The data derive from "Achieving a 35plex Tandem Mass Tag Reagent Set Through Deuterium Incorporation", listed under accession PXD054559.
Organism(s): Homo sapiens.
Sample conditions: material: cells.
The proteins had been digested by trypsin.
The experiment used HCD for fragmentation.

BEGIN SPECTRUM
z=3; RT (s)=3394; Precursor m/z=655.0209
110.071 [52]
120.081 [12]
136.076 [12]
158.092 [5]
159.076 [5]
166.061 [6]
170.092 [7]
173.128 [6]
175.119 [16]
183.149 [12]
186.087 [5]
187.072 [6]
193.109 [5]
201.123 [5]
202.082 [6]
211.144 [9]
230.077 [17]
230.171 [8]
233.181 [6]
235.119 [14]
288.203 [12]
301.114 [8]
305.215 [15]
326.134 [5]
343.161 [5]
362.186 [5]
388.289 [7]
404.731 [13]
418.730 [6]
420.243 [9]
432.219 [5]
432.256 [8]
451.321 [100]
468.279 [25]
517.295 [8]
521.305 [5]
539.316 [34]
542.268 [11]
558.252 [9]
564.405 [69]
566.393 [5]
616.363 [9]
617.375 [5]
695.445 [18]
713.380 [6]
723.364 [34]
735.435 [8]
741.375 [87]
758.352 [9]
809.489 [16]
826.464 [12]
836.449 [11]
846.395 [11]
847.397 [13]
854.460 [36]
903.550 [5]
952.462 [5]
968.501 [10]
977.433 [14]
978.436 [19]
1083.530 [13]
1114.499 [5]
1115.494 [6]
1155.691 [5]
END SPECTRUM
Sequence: [+304.2071]-YADSLNDANMLK[+304.2071]
Confidence: 99%
Next best: none in contention
Theoretical neutral mass: 1962.0378 Da
Intensity explained: 62%
Bonds covered: 10 of 11
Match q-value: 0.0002
Source protein: Unconventional myosin-Vc (MYO5C, Q9NQX4)
Species: Homo sapiens
Assigned peaks: 136.076 imm Y | 158.092 internal AN-CO | 159.076 internal AD-CO | 173.128 internal SL-CO | 186.087 internal AN | 187.072 internal AD | 201.123 internal SL | 202.082 internal ND-CO | 230.077 internal ND | 301.114 internal NDA | 305.215 cleaved tag | 343.161 internal LND | 432.256 y(5)-NH3++ | 451.321 y(1) | 468.279 b(1) | 521.305 b(2)-H2O | 539.316 b(2) | 564.405 y(2) | 695.445 y(3) | 713.380 a(4) | 723.364 b(4)-H2O | 741.375 b(4) | 809.489 y(4) | 826.464 a(5) | 836.449 b(5)-H2O | 854.460 b(5) | 968.501 b(6) | 1083.530 b(7)